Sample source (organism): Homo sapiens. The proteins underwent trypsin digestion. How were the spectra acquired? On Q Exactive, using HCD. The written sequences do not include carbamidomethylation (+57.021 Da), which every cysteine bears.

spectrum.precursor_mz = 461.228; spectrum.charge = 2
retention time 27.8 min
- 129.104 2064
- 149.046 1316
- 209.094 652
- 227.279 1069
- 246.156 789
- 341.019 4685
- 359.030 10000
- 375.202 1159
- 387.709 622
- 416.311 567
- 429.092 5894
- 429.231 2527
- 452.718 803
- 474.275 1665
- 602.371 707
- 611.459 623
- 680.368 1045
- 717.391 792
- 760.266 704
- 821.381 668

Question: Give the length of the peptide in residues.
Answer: The peptide is 8 residues long.

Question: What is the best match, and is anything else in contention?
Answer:
  M[Oxidation]GDKVEAR | 0.99

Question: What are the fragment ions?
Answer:
| m/z | ion |
|---|---|
| 429.231 | p-CH4SO++ |
| 474.275 | y_4 |
| 375.202 | y_3 |
| 452.718 | p-NH3++ |
| 717.391 | y_6 |
| 246.156 | y_2 |
| 602.371 | y_5 |
| 387.709 | y_7++ |

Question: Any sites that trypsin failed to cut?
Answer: 1 missed, following K4.

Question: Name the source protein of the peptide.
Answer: Pyruvate carboxylase, mitochondrial (PC, P11498), residues 149 to 156.

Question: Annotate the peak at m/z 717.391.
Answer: You are looking at y_6 at m/z 717.391, which corresponds to the last 6 residues (DKVEAR), charge 1+.